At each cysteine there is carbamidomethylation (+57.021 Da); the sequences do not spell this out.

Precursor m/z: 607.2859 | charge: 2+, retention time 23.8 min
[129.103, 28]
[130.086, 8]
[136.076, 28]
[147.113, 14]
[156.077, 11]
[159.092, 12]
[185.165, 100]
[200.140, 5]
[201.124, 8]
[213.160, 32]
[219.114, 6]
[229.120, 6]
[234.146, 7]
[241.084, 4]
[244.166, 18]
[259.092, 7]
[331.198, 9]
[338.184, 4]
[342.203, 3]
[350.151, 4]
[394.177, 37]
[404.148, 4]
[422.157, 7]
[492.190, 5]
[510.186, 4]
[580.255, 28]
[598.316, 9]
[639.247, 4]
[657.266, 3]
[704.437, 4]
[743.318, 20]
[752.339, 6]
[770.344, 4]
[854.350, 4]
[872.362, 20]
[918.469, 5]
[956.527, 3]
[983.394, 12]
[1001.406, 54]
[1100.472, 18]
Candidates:
1. IVEEYWCSK (almost certain, 99%)
Formula: C55H80N12O17S; Calculated monoisotopic mass: 1212.5485 Da; Matched intensity: 82%; Backbone bonds with an ion: 8 of 8; Neutral mass: 1212.557 Da; Order not shown by the fragments: none
Fragment matches:
129.103,y1-H2O+
130.086,y1-NH3+
136.076,Y immonium
147.113,y1+
159.092,W immonium
185.165,a2+
201.124,int VE-CO
213.160,b2+
229.120,int VE
234.146,y2+
241.084,int EE-H2O
259.092,int EE
342.203,b3+
350.151,int YW
394.177,y3+
404.148,int EEY-H2O
422.157,int EEY
580.255,y4+
743.318,y5+
854.350,y6-H2O+
872.362,y6+
983.394,y7-H2O+
1001.406,y7+
1100.472,y8+
Looks chimeric with: EQDHFLISPK [z=2] - y2+ 244.166, y3+ 331.198, b5+ 657.266, y6+ 704.437, b6+ 770.344, y8+ 956.527

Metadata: Recorded for this sample: organism: Plasmodium falciparum; strain: NF54; extract: streptavidin pull-down of biotinylated proteins; method: nanoLC-MS/MS Orbitrap Exploris 480 DDA positive mode. Cleaved with trypsin. MS2 fragmentation method: HCD.